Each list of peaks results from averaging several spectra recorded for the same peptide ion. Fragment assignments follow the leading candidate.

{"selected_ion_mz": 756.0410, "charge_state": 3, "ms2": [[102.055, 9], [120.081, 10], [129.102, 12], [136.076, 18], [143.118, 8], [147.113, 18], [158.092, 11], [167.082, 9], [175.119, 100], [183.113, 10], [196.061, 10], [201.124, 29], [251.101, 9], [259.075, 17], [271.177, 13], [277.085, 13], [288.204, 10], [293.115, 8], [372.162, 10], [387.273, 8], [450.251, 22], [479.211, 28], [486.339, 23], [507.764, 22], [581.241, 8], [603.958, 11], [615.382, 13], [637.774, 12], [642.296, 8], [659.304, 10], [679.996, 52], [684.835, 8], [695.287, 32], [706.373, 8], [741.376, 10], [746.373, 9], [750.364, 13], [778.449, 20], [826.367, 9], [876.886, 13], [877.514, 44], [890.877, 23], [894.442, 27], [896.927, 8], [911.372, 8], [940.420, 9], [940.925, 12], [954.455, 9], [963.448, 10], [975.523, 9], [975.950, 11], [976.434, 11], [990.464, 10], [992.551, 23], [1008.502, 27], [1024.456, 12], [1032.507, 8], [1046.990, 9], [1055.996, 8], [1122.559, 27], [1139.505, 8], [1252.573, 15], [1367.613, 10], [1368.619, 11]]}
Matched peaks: 102.055 = E immonium, 136.076 = Y immonium, 158.092 = y1-NH3, 175.119 = y1, 201.124 = a2, 271.177 = y2-NH3, 288.204 = y2, 387.273 = y3, 486.339 = y4, 615.382 = y5, 679.996 = y18+++, 750.364 = precursor-NH3+++, 778.449 = y6, 877.514 = y7, 896.927 = y16-NH3++, 954.455 = y17-NH3++, 975.523 = y8-NH3, 992.551 = y8
Sequence: LDLDTASSQLAD(co2)DVYEVVLR - 90%
PTMs: carboxylation on D12 | Matched intensity: 41% | Backbone bonds with an ion: 9 of 19 | Organism: Escherichia coli

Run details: Sample from Escherichia coli. Which fragmentation method? HCD.